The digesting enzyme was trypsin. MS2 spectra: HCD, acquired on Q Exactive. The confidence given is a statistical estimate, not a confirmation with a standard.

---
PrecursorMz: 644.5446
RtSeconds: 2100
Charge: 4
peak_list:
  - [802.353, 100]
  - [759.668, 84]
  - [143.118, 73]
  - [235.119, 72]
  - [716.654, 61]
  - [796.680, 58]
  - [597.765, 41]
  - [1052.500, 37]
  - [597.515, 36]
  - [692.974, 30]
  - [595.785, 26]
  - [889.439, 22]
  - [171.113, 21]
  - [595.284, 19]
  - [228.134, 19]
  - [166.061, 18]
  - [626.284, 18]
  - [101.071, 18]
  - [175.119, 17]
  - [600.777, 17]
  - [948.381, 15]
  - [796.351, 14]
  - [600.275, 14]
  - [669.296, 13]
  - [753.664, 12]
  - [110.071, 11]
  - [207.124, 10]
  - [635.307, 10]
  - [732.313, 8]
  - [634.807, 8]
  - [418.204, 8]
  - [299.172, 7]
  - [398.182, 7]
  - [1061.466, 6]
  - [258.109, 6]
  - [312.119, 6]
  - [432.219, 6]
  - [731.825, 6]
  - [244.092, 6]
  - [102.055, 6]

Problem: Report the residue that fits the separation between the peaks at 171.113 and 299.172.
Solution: A difference of 128.059 is observed; it matches glutamine (Q), residue mass 128.059.

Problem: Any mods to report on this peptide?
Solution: Negative.

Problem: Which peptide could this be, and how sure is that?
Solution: GLQEAAEERESAREEEEAEQER
Confidence: almost certain

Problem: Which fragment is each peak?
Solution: 175.119 is y1, 432.219 is y3, 731.825 is y12 2+, 796.351 is y13 2+, 626.284 is y15 3+, 669.296 is y16 3+, 692.974 is y17 3+, 716.654 is y18 3+, 759.668 is y19 3+, 802.353 is y20 3+, 171.113 is b2, 299.172 is b3, 600.777 is b11 2+, 143.118 is a2, 258.109 is internal QE, 101.071 is imm(Q), 102.055 is imm(E)